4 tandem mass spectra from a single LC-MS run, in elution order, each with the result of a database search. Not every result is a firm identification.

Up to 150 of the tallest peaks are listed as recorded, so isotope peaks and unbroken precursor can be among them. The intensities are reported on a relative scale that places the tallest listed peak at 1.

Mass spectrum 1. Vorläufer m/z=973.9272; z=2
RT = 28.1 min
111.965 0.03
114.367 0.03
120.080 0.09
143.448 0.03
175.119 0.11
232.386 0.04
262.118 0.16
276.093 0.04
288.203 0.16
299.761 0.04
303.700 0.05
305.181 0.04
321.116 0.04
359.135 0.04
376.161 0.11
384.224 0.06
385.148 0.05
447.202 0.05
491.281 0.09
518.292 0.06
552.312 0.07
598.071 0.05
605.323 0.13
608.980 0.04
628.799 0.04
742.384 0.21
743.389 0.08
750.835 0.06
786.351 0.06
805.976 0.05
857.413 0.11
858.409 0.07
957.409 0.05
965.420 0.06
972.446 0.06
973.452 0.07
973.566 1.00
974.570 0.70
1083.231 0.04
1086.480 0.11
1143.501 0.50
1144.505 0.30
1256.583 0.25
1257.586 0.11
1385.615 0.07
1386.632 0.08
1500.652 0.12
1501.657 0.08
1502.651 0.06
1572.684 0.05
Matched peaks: 175.119 is y1, 288.203 is y2, 518.292 is y4, 605.323 is y5, 742.384 is y6, 857.413 is y7, 1086.480 is y9, 1143.501 is y10, 1256.583 is y11, 628.799 is y11 2+, 1385.615 is y12, 1500.652 is y13, 750.835 is y13 2+, 786.351 is y14 2+, 262.118 is b2, 376.161 is b3, 447.202 is b4, 359.135 is b3-NH3, 957.409 is b9-H2O, 965.420 is parent-NH3 2+, 120.080 is Imm-F, 743.389 is y6 isotope, 858.409 is y7 isotope, 1144.505 is y10 isotope, 1257.586 is y11 isotope, 1501.657 is y13 isotope, 1502.651 is y13 2nd isotope
Best candidate: FNNADELGNDN(+0.98)HSTEIR [firm, 99%]
Modified residues: deamidation on N11
Calculated monoisotopic mass: 1945.8402 Da
Precursor error: -0.2 ppm
Neutral mass: 1945.840 Da

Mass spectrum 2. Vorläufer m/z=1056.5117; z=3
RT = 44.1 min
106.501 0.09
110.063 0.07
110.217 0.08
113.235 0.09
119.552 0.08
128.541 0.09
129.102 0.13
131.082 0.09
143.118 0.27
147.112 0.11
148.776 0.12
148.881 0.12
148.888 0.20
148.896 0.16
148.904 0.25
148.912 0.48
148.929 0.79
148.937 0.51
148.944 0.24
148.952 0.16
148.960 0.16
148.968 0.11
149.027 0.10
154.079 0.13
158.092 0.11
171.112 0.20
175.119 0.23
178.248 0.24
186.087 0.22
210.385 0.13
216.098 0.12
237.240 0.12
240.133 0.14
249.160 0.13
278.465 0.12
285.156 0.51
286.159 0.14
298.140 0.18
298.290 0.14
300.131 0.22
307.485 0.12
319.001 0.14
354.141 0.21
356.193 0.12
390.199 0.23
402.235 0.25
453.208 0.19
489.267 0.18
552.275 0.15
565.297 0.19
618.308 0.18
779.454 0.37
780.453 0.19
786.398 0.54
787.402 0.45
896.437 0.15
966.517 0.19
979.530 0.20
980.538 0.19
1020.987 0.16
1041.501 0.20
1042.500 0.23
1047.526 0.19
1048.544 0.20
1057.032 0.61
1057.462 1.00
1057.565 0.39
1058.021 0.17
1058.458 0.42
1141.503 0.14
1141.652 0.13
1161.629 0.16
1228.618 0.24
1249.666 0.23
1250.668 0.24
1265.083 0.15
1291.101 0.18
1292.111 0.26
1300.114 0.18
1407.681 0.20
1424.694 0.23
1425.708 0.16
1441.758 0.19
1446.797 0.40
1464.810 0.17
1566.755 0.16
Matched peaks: 147.112 is y1, 390.199 is y3, 489.267 is y4, 618.308 is y5, 786.398 is y7, 896.437 is y16 2+, 171.112 is b2, 285.156 is b3, 356.193 is b4, 129.102 is y1-H2O, 1291.101 is y24-NH3 2+, 453.208 is b6-NH3, 552.275 is b7-NH3, 143.118 is a2, 186.087 is internal AGG, 240.133 is internal APA, 298.140 is internal PAE, 300.131 is internal NAGG, 286.159 is b3 isotope, 787.402 is y7 isotope
Best candidate: AVNAGGVATSGLEM(+15.99)TQNAAHLNWAPAEVNEK selected as M+1 [fair, 80%]; AVNAGGVATSGLEMTQNAAHLNW(+15.99)APAEVNEK selected as M+1 [speculative, 5%]; none of these [speculative, 15%]
Localization is not certain.
Neutral mass: 3166.513 Da (M+1 peak)

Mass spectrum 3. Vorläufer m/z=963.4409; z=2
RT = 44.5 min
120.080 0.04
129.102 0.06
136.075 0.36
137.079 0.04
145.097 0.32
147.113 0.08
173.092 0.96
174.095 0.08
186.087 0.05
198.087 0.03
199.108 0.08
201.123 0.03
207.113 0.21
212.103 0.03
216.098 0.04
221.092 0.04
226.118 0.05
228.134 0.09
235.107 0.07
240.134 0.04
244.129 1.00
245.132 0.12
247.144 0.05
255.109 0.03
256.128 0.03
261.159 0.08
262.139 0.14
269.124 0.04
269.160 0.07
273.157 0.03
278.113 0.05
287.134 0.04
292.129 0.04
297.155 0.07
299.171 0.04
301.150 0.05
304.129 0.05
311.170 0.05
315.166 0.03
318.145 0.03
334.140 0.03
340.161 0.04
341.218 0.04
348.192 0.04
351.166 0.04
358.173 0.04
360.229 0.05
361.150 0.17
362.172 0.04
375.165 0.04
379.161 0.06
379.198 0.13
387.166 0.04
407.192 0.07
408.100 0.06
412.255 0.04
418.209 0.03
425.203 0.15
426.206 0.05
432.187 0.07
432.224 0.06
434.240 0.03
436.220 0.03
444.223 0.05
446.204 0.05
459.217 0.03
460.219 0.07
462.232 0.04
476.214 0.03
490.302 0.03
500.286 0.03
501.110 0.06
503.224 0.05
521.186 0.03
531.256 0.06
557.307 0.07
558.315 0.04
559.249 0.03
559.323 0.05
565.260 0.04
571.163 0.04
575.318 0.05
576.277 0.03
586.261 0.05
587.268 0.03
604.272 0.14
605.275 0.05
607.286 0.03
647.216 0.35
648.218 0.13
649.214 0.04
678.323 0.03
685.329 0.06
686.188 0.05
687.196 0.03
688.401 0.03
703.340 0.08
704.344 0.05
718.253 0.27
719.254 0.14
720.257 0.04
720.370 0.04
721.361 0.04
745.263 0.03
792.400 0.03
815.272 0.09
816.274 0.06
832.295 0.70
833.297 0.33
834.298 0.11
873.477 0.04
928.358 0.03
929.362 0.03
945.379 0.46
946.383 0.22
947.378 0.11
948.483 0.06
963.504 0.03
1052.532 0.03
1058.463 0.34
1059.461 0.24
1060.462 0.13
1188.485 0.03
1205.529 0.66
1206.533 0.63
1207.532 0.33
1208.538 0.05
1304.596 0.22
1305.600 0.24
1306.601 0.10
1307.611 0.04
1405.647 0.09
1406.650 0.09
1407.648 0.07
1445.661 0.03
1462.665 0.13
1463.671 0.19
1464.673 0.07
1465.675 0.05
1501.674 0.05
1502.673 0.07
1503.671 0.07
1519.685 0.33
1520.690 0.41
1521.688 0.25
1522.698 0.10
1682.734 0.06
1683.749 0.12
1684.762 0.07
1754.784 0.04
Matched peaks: 147.113 is y1, 262.139 is y2, 425.203 is y3, 647.216 is y4, 718.253 is y5, 832.295 is y6, 945.379 is y7, 1058.463 is y8, 1205.529 is y9, 1304.596 is y10, 1405.647 is y11, 1462.665 is y12, 1519.685 is y13, 173.092 is b2, 244.129 is b3, 407.192 is b4, 1501.674 is b14, 129.102 is y1-H2O, 815.272 is y6-NH3, 928.358 is y7-NH3, 1502.673 is y13-NH3, 226.118 is b3-H2O, 446.204 is b5-H2O, 503.224 is b6-H2O, 604.272 is b7-H2O, 145.097 is a2, 379.198 is a4, 186.087 is internal NA, 198.087 is internal GGT-H2O, 201.123 is internal TV, 207.113 is internal AY-CO, 216.098 is internal GGT, 221.092 is internal YG, 228.134 is internal IN, 235.107 is internal AY, 247.144 is internal VF, 261.159 is internal FL, 278.113 is internal YGG, 292.129 is internal AYG, 299.171 is internal INA, 315.166 is internal GGTV, 341.218 is internal LIN, 348.192 is internal TVF, 360.229 is internal VFL, 379.161 is internal YGGT, 408.100 is internal NAC(+119.00), 412.255 is internal LINA, 501.110 is internal C(+119.00)YD, 521.186 is internal INAC(+119.00), 571.163 is internal NAC(+119.00)Y, 120.080 is Imm-F, 136.075 is Imm-Y, 137.079 is Imm-Y isotope, 174.095 is b2 isotope, 245.132 is b3 isotope, 426.206 is y3 isotope, 605.275 is b7-H2O isotope, 648.218 is y4 isotope, 719.254 is y5 isotope, 720.257 is y5 2nd isotope, 816.274 is y6-NH3 isotope, 833.297 is y6 isotope, 834.298 is y6 2nd isotope, 929.362 is y7-NH3 isotope, 946.383 is y7 isotope, 947.378 is y7 2nd isotope, 1059.461 is y8 isotope, 1060.462 is y8 2nd isotope, 1206.533 is y9 isotope, 1207.532 is y9 2nd isotope, 1208.538 is y9 3rd isotope, 1305.600 is y10 isotope, 1306.601 is y10 2nd isotope, 1307.611 is y10 3rd isotope, 1406.650 is y11 isotope, 1407.648 is y11 2nd isotope, 1463.671 is y12 isotope, 1464.673 is y12 2nd isotope, 1465.675 is y12 3rd isotope, 1503.671 is y13-NH3 isotope, 1520.690 is y13 isotope, 1521.688 is y13 2nd isotope, 1522.698 is y13 3rd isotope
Best candidate: TAAYGGTVFLINAC(+119.00)YDK [good, 90%]
Modified residues: cysteinylation on C14
Calculated monoisotopic mass: 1924.8699 Da
Precursor error: -1.4 ppm
Neutral mass: 1924.867 Da

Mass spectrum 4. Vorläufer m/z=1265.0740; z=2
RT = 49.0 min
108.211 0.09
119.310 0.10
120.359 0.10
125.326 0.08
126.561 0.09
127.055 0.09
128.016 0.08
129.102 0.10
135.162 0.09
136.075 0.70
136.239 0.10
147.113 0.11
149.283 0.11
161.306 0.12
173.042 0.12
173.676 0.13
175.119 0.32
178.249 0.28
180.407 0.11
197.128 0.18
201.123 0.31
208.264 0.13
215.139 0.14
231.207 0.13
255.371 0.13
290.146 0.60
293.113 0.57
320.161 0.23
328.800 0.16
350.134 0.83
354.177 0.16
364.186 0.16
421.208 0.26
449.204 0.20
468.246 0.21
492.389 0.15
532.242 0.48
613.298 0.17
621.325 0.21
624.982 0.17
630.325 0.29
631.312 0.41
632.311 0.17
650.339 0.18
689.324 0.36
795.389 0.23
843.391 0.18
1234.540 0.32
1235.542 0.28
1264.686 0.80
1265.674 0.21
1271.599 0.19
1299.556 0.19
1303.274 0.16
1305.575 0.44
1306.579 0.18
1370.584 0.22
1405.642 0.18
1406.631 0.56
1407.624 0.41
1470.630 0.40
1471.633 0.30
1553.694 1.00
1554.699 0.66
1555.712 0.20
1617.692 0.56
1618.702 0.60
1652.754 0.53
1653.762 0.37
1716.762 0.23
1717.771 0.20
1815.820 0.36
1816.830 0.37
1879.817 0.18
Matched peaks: 175.119 is y1, 290.146 is y2, 689.324 is y6, 1470.630 is y13, 1617.692 is y14, 1716.762 is y15, 1879.817 is y16, 201.123 is b2, 364.186 is b3, 843.391 is y8-CH4SO, 1234.540 is y11-CH4SO, 1305.575 is y12-CH4SO, 1406.631 is y13-CH4SO, 1553.694 is y14-CH4SO, 1652.754 is y15-CH4SO, 1815.820 is y16-CH4SO, 532.242 is b5-H2O, 631.312 is b6-H2O, 320.161 is internal GVY, 350.134 is internal YEG, 449.204 is internal YEGV, 136.075 is Imm-Y, 632.311 is b6-H2O isotope, 1235.542 is y11-CH4SO isotope, 1306.579 is y12-CH4SO isotope, 1407.624 is y13-CH4SO isotope, 1471.633 is y13 isotope, 1554.699 is y14-CH4SO isotope, 1555.712 is y14-CH4SO 2nd isotope, 1618.702 is y14 isotope, 1653.762 is y15-CH4SO isotope, 1717.771 is y15 isotope, 1816.830 is y16-CH4SO isotope
Best candidate: SIYEGVYVFTANNYAM(+15.99)GNLDDR selected as M+1 [good, 90%]
Modified residues: oxidation on M16
Calculated monoisotopic mass: 2527.1326 Da
Neutral mass: 2528.133 Da (M+1 peak)

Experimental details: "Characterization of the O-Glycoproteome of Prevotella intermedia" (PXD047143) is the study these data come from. Species sampled: Prevotella intermedia ATCC 25611 = DSM 20706. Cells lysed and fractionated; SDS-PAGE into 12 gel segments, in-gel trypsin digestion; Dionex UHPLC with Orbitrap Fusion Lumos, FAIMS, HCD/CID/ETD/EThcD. Recorded for this sample: strain: ATCC 25611. Digestion was done with trypsin. Data were collected on Orbitrap Fusion Lumos.